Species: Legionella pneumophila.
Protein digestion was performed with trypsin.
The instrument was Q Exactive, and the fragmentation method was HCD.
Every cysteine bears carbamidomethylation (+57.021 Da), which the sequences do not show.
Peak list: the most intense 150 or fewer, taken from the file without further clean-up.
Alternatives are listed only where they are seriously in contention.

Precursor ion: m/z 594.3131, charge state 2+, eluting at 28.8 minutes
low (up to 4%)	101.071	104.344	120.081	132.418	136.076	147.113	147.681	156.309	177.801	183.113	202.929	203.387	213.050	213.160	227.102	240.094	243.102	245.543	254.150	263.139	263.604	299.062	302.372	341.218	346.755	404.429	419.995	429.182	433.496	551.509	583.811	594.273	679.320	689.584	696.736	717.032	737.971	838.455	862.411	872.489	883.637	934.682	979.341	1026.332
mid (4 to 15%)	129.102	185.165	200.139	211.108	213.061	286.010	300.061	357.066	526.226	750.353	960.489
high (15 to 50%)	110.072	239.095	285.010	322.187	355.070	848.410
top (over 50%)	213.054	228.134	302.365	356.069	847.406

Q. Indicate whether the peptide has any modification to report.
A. Modifications to report: none.

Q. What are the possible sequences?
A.
- INIPANAGDFR (prob. 0.99)

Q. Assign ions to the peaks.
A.
322.187,y2
679.320,y6
750.353,y7
847.406,y8
960.489,y9
228.134,b2
341.218,b3
211.108,b2-NH3
200.139,a2
526.226,internal PANAGD
120.081,imm F
848.410,y8 M+1

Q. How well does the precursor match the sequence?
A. Calculation gives m/z 594.3120, hence an error of +1.8 ppm.

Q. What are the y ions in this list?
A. y2, y6, y7, y8 and y9.

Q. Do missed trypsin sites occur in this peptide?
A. The peptide contains none.

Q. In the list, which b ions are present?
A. b2 and b3.